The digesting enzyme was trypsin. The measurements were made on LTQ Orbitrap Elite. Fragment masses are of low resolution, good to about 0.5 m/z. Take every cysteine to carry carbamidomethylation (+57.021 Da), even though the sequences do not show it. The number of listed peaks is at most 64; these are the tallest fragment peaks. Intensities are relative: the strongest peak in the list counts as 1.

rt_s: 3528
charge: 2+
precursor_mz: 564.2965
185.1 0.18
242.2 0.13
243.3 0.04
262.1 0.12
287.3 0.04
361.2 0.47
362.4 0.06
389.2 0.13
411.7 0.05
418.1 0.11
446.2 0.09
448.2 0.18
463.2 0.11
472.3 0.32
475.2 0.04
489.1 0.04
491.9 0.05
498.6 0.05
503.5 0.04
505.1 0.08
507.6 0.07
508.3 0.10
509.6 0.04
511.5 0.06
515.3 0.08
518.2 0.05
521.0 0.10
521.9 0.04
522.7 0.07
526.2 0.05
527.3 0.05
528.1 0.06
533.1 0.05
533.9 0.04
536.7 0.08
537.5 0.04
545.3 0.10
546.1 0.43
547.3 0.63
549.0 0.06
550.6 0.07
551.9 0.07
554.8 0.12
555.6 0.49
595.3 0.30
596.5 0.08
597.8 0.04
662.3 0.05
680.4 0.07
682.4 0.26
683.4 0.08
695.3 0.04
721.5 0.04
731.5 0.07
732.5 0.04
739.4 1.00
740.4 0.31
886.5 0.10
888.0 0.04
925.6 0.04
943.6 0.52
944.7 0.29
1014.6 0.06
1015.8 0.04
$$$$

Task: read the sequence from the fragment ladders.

Precursor m/z 564.2965 at 2+ works out to 1126.578 Da neutral mass.

y series, read from the C-terminus, beginning at water plus a proton (19.018):
y2 262.1: +243.1 = a gap consistent with D + K/Q, or E + N, or G + W, or R + S
y3 361.2: +99.1 = V
y4 448.2: +87.0 = S
y5 595.3: +147.1 = F
y6 682.4: +87.1 = S
y7 739.4: +57.0 = G
y8 886.5: +147.1 = F
y9 943.6: +57.1 = G
y10 1014.6: +71.0 = A
Subtracting the last y ion from MH+: 113.0 = L/I

Reading from the N-terminal end, the b series starts at a proton (1.007):
b2 185.1: +184.1 = a gap consistent with A + L/I, or P + S
b3 242.2: +57.1 = G
b4 389.2: +147.0 = F
b5 446.2: +57.0 = G
b7 680.4: +234.2 = a gap consistent with A + Y, or F + S, or H + P, or M(+15.99) + S

These singly charged ions give only part of the sequence: LAGFGSFSV[243.1]. Each L may be isoleucine.

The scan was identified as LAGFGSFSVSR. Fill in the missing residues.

243.1 = SR (calculated 243.133)
The peptide's calculated mass is 1126.577 Da.

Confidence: 99%
Peak identities: b2+ (185.1), b3+ (242.2), y2+ (262.1), y3+ (361.2), y3+ M+1 (362.4), b4+ (389.2), b5+ (446.2), y4+ (448.2), y9-H2O++ (463.2), y9++ (472.3), b6-H2O+ (515.3), precursor-H2O++ (555.6), y5+ (595.3), y5+ M+1 (596.5), b7-H2O+ (662.3), b7+ (680.4), y6+ (682.4), y6+ M+1 (683.4), y7-H2O+ (721.5), y7+ (739.4), y7+ M+1 (740.4), y8+ (886.5), y9+ (943.6), y9+ M+1 (944.7), y10+ (1014.6), y10+ M+1 (1015.8)